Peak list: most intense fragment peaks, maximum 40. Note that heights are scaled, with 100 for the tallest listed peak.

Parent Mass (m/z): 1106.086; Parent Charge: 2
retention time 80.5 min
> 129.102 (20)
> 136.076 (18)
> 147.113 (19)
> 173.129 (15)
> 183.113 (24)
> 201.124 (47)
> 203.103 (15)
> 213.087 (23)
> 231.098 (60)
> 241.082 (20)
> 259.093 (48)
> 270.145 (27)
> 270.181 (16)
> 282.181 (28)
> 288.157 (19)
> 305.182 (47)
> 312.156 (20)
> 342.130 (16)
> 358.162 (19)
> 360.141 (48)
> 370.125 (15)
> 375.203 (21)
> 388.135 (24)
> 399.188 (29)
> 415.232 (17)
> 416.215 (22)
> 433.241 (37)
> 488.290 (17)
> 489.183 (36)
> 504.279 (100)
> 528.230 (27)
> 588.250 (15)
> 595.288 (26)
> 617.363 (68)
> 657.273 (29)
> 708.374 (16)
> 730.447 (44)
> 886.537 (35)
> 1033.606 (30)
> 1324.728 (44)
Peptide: ISVTEEEVGYAFGVIIAQSAK (0.99)
PTMs: none | Formula: C100H159N23O33 | Share of listed intensity explained: 83% | Backbone bonds with an ion: 10 of 20 | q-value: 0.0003 | Protein's organism: Treponema denticola | Neutral mass: 2210.157 Da | Stretches of unproven order: I1-S2, V3-V8, G9-A11, G13-V14, S19-A20
Annotation:
> 129.102 (20) (y_1-H2O+)
> 136.076 (18) (imm Y)
> 147.113 (19) (y_1+)
> 173.129 (15) (a_2+)
> 183.113 (24) (b_2-H2O+)
> 201.124 (47) (b_2+)
> 203.103 (15) (internal TE-CO)
> 213.087 (23) (internal TE-H2O)
> 231.098 (60) (internal TE)
> 241.082 (20) (internal EE-H2O)
> 259.093 (48) (internal EE)
> 270.145 (27) (unassigned)
> 270.181 (16) (internal GVI)
> 282.181 (28) (b_3-H2O+)
> 288.157 (19) (y_3-NH3+)
> 305.182 (47) (y_3+)
> 312.156 (20) (unassigned)
> 342.130 (16) (internal TEE-H2O)
> 358.162 (19) (internal EEV)
> 360.141 (48) (internal TEE)
> 370.125 (15) (internal EEE-H2O)
> 375.203 (21) (internal AFGV)
> 388.135 (24) (internal EEE)
> 399.188 (29) (unassigned)
> 415.232 (17) (y_4-H2O+)
> 416.215 (22) (y_4-NH3+)
> 433.241 (37) (y_4+)
> 488.290 (17) (unassigned)
> 489.183 (36) (internal TEEE)
> 504.279 (100) (y_5+)
> 528.230 (27) (unassigned)
> 588.250 (15) (unassigned)
> 595.288 (26) (unassigned)
> 617.363 (68) (y_6+)
> 657.273 (29) (unassigned)
> 708.374 (16) (unassigned)
> 730.447 (44) (y_7+)
> 886.537 (35) (y_9+)
> 1033.606 (30) (y_10+)
> 1324.728 (44) (y_13+)

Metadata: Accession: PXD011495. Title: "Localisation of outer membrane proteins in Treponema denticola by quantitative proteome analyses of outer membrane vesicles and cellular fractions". Taxon: Treponema denticola ATCC 35405. Sample conditions: strain: ATCC 35405. Digestion enzyme: trypsin. Tandem mass spectra were obtained on Q Exactive by means of HCD fragmentation.